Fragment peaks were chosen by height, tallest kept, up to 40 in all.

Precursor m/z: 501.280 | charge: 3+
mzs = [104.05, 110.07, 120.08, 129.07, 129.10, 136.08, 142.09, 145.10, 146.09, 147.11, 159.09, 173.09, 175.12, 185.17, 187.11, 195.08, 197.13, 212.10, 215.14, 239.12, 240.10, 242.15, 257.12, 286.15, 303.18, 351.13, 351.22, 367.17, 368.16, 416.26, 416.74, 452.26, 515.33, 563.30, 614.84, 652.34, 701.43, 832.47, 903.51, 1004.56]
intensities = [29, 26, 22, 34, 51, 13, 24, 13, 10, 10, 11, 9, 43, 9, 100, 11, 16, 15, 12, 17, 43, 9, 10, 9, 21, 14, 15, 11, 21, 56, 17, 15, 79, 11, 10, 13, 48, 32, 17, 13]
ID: QQQLTAMK[Carboxymethyl]VIQR (long shot); else QQQLTAMK[Carboxymethyl]VLQR (long shot)
I/L variants: identical fragment masses.
Annotation, assuming the first: immonium M at 104.05, int(TA-CO) at 145.10, int(TA) at 173.09, y1+ at 175.12, int(LT-H2O) at 197.13, int(LT) at 215.14, b2-H2O+ at 239.12, b2-NH3+ at 240.10, int(QL) at 242.15, b2+ at 257.12, y2-NH3+ at 286.15, y2+ at 303.18, y5++ at 351.22, b3-H2O+ at 367.17, b3-NH3+ at 368.16, y3+ at 416.26, y6++ at 416.74, y7++ at 452.26, y4+ at 515.33, y10-NH3++ at 614.84, b6-H2O+ at 652.34, y5+ at 701.43, y6+ at 832.47, y7+ at 903.51, y8+ at 1004.56

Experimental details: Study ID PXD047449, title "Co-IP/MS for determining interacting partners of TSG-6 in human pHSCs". Species: Homo sapiens. Experimental condition: material: primary hepatic stellate cells; treatment: vehicle (PBS); time: 2 h; extract: anti-His tag co-immunoprecipitation. Proteolysis was carried out with trypsin. For these measurements the instrument was Orbitrap Fusion and fragmentation was done by HCD.